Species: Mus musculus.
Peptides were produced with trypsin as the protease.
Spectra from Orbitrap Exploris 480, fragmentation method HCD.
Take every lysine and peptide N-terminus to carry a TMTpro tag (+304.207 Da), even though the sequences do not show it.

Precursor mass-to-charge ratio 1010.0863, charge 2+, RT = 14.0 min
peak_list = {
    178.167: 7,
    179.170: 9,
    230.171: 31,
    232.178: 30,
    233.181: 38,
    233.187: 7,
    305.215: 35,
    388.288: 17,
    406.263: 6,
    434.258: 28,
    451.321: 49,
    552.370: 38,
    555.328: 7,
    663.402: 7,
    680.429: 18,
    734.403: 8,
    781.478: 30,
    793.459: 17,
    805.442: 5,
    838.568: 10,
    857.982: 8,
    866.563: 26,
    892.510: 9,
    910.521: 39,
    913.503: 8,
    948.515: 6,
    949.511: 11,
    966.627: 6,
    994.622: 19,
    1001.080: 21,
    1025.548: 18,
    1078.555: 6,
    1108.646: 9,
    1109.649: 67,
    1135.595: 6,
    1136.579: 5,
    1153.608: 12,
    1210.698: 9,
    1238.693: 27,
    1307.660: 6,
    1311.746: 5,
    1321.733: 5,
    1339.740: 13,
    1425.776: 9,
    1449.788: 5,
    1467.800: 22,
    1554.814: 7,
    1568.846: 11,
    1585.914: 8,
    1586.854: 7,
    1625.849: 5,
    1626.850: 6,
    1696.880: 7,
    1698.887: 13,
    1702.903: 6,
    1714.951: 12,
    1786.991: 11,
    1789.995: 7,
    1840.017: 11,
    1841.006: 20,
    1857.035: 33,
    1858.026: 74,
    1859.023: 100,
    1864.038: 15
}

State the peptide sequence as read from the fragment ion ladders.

The precursor, m/z 1010.0863 with charge state 2+, has neutral mass 2018.158 Da.

The y series is read from the C-terminus and starts from water plus a proton (19.018):
y1 451.321: +432.303 = K(+304.21)
y2 552.370: +101.049 = T
y3 680.429: +128.059 = Q
y4 781.478: +101.049 = T
y5 910.521: +129.043 = E
y6 1025.548: +115.027 = D
y7 1153.608: +128.060 = Q
y8 1585.914: +432.306 = K(+304.21)
Mass difference, last y ion to MH+: 433.25 = E with the terminal +304.21

b-ion series, N-terminus onward, starting at 1.007 (a proton):
b1 434.258: +433.251 = E with the terminal +304.21
b2 866.563: +432.305 = K(+304.21)
b3 994.622: +128.059 = Q
b4 1109.649: +115.027 = D
b5 1238.693: +129.044 = E
b6 1339.740: +101.047 = T
b7 1467.800: +128.060 = Q
b8 1568.846: +101.046 = T
How far from the last b ion to MH+ minus water? 432.31 = K(+304.21)

So the match is EKQDETQTK, and its mass works out to 2018.147 Da.

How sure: near certain, 99%
Annotated peaks: b4+ = 1109.649, y1+ = 451.321, y5+ = 910.521, y2+ = 552.370, intact tag = 305.215, y4+ = 781.478, b1+ = 434.258, b5+ = 1238.693, b2+ = 866.563, b7+ = 1467.800, precursor-H2O++ = 1001.080, b3+ = 994.622, y6+ = 1025.548, y3+ = 680.429, y8++ = 793.459, b6+ = 1339.740, y7+ = 1153.608, b8+ = 1568.846, a2+ = 838.568, a5+ = 1210.698, y5-H2O+ = 892.510, y8+ = 1585.914, b7++ = 734.403, y3-NH3+ = 663.402, b4++ = 555.328, a3+ = 966.627, a1+ = 406.263, y7-H2O+ = 1135.595, internal KQDE = 805.442, y7-NH3+ = 1136.579, b6-H2O+ = 1321.733, b7-H2O+ = 1449.788, a6+ = 1311.746